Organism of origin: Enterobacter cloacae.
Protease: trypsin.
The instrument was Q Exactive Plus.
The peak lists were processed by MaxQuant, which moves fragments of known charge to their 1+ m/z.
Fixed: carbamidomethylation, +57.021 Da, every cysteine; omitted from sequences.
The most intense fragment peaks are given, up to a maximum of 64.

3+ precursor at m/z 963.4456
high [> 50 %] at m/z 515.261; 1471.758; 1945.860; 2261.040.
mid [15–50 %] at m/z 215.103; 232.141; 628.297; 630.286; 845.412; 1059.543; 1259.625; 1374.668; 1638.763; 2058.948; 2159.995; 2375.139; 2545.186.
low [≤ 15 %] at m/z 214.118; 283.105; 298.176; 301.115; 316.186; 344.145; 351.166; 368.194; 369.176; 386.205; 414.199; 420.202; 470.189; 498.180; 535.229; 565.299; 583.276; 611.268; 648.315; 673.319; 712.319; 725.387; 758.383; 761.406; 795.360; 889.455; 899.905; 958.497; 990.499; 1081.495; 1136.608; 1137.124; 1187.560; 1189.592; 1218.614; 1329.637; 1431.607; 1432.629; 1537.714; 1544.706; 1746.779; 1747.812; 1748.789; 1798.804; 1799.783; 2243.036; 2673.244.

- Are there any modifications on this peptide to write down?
  No, nothing to report.

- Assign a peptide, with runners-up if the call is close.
    DVEGNITTIFCTYDAETLSKDPADGR	99%

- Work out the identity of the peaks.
  215.103: b2, 232.141: y2, 283.105: internal-EGN-H2O, 298.176: internal-ITT-H2O, 301.115: internal-EGN, 316.186: internal-ITT, 344.145: b3, 386.205: internal-GNIT, 414.199: internal-EGNI, 498.180: b5-NH3, 515.261: y5, 611.268: b6-NH3, 628.297: b6, 630.286: y6, 712.319: b7-NH3, 758.383: y7, 845.412: y8, 899.905: y16^2, 958.497: y9, 1059.543: y10, 1259.625: y12, 1537.714: y14, 1638.763: y15, 1798.804: y16, 1945.860: y17, 2058.948: y18, 2159.995: y19, 2243.036: y20-H2O, 2261.040: y20, 2545.186: y23

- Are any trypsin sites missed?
  1, located after K20.